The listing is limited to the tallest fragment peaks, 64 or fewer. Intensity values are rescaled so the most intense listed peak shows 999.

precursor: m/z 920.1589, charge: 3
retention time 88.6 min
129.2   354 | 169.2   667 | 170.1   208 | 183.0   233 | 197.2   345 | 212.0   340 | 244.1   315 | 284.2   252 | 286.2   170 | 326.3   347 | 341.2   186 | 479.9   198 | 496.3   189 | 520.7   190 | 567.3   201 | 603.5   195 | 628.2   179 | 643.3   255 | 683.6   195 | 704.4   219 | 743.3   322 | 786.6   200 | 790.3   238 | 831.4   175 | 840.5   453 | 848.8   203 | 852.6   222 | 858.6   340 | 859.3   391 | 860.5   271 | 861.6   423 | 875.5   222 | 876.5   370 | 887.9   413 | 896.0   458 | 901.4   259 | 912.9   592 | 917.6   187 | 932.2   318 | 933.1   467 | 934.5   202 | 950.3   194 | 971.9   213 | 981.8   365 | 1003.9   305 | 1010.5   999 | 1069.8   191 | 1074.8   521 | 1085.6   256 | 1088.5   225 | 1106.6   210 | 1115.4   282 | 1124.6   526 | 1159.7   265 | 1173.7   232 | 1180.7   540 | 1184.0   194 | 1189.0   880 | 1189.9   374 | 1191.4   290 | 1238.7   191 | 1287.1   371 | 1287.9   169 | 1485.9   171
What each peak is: 169.2 [b2-18]; 284.2 [b3]; 603.5 [y5]; 704.4 [y6]; 743.3 [y14(2+)]; 858.6 [y25(3+)]; 875.5 [y17(2+)]; 932.2 [y18(2+)]; 950.3 [b19(2+)]; 981.8 [y19(2+)]; 1010.5 [y20(2+)]; 1069.8 [b22-18(2+)]; 1074.8 [y21(2+)]; 1088.5 [y10]; 1159.7 [y11]; 1189.0 [y23(2+)]; 1287.1 [y25(2+)]
Potential peptides:
  VSPVEVEGVLAGHPDIAEVGVTELSVR | 99%
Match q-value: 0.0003
Stretches of unproven order: V1-S2, E5-V6, A11-H13, P14-I16, E18-V19, G20-V21, E23-R27

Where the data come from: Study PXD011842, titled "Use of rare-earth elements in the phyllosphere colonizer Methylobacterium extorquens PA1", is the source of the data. Taxonomy: Methylorubrum extorquens PA1. The sample: strain: PA1; material: bacterial cells. Peptides were generated by digestion with trypsin. Recorded with HCD fragmentation (instrument: Orbitrap Fusion). Fragments were measured at unit resolution, so match them within 0.5 m/z.